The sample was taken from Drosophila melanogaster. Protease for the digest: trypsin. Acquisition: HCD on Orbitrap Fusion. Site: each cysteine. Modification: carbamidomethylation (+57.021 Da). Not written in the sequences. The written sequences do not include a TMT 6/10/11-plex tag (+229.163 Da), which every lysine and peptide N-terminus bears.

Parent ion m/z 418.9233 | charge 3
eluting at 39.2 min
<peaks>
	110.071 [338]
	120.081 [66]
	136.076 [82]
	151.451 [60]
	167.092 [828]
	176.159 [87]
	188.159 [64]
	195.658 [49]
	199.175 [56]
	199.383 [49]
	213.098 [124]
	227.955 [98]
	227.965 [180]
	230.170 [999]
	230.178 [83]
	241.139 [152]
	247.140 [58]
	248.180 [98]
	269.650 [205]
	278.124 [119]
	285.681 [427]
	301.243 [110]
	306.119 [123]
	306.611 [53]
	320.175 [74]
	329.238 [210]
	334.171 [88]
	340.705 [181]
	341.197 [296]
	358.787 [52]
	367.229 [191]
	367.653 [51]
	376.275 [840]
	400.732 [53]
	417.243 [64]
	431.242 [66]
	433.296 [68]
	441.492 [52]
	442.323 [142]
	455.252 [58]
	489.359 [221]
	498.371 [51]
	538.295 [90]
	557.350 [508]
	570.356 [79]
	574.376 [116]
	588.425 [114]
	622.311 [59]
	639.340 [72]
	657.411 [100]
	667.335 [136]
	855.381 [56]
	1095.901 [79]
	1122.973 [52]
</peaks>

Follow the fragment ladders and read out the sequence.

Neutral mass 1253.748 Da (precursor m/z 418.9233, 3+).

In the y series, reading runs from the C-terminus and begins at water plus a proton (19.018):
y1 376.275: +357.257 = K(+229.16)
y2 489.359: +113.084 = L/I
y3 588.425: +99.066 = V
Beyond the last y ion, up to the whole peptide (MH+): 666.33 = a gap, left open

Beginning at a proton (1.007), read the b ions from the N-terminus:
b1 367.229: +366.222 = H with the terminal +229.16
b3 538.295: +171.066 = perhaps G + N (order unknown)
b4 667.335: +129.040 = E
Last b ion to whole peptide (MH+, less water): 569.41 = a gap, left open

Combined: H<171.066>EVLK. These steps give only the mass of each gap. I and L are not distinguished.

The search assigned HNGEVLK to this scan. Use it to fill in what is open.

Gap 171.066 -> NG (171.064)
Its calculated mass is 1253.750 Da, and the precursor gives 1253.748.

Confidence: near certain
Identified fragments:
- H immonium, 110.07
- cleaved tag, 230.17
- b2^2, 241.14
- b3^2, 269.65
- b4^2, 334.17
- b1, 367.23
- y1, 376.28
- b6-H2O^2, 431.24
- y2, 489.36
- b3, 538.30
- y3, 588.43
- a4, 639.34
- b4, 667.34